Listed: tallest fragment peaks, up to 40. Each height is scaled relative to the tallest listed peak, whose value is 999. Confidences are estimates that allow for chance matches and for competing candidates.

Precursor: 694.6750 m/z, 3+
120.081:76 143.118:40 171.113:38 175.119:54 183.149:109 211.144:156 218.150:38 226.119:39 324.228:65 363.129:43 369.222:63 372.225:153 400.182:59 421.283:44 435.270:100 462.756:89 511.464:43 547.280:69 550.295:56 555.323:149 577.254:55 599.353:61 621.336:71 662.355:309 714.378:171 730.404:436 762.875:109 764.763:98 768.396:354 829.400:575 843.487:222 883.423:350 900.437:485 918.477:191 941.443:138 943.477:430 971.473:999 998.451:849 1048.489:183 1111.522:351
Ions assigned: 175.119 = y1, 435.270 = y3, 550.295 = y4, 621.336 = y5, 768.396 = y6, 883.423 = y7, 998.451 = y8, 1111.522 = y9, 599.353 = b5, 714.378 = b6, 829.400 = b7, 900.437 = b8, 971.473 = b9, 943.477 = a9, 120.081 = F immonium
Best candidate: RISELDDAAIDDFADLFR (firm, 99%)
Elemental formula: C91H140N24O32 | Precursor error: -1.6 ppm | Bonds covered: 12 of 17 | Precursor neutral mass: 2081.003 Da | Termini: one end was not made by the enzyme

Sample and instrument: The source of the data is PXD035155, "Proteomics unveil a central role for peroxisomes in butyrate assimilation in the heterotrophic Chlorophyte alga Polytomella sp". Organism(s): Polytomella sp. SAG 198.80. Conditions of this sample: strain: SAG 198.80; material: cells; medium: HBP medium with butyrate (1 gC/L); time: exponential growth phase. The proteins were cleaved with trypsin. Spectra were acquired on Q Exactive HF.